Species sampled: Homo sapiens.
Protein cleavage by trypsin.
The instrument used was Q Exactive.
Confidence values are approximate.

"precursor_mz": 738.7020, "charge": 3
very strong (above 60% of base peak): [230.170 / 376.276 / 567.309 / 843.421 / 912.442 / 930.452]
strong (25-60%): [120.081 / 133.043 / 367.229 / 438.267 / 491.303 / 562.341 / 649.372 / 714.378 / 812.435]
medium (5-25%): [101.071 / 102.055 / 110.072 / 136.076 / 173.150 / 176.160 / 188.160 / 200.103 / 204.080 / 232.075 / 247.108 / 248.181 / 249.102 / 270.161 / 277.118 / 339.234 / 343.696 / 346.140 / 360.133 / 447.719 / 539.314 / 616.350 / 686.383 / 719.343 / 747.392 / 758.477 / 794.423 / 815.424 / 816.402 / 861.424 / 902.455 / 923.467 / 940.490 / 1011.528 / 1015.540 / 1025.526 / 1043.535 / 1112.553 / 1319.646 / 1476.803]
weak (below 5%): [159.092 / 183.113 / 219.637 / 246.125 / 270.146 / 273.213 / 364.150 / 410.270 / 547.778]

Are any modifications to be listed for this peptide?
Yes. The peptide carries the following: a TMT 6/10/11-plex tag on the N-terminus, carbamidomethylation on C8 and a TMT 6/10/11-plex tag on K15.

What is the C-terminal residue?
K, that is, lysine.

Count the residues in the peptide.
15 amino acid residues.

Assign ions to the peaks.
376.28: y1 +K(+229.16)
491.30: y2 +D
562.34: y3 +A
649.37: y4 +S
812.44: y5 +Y
940.49: y6 +Q
1011.53: y7 +A
367.23: b1 +(+229.16)-H
438.27: b2 +A
219.64: b2^2
567.31: b3 +E
714.38: b4 +F
843.42: b5 +E
930.45: b6 +S
1043.54: b7 +L
794.42: y5-H2O
923.47: y6-NH3
912.44: b6-H2O
1025.53: b7-H2O
339.23: a1
410.27: a2
539.31: a3
686.38: a4
815.42: a5
902.46: a6
1015.54: a7
200.10: AQ internal
204.08: C(+57.02)A-CO internal
232.08: C(+57.02)A internal
277.12: EF internal
346.14: FES-H2O internal
360.13: C(+57.02)AQ internal
364.15: FES internal
101.07: Imm-Q
102.06: Imm-E
110.07: Imm-H
120.08: Imm-F
133.04: Imm-C(cam)
136.08: Imm-Y
230.17: cleaved tag

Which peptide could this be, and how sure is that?
(+229.16)-HAEFESLC(+57.02)AQYSADK(+229.16) (prob. 99%)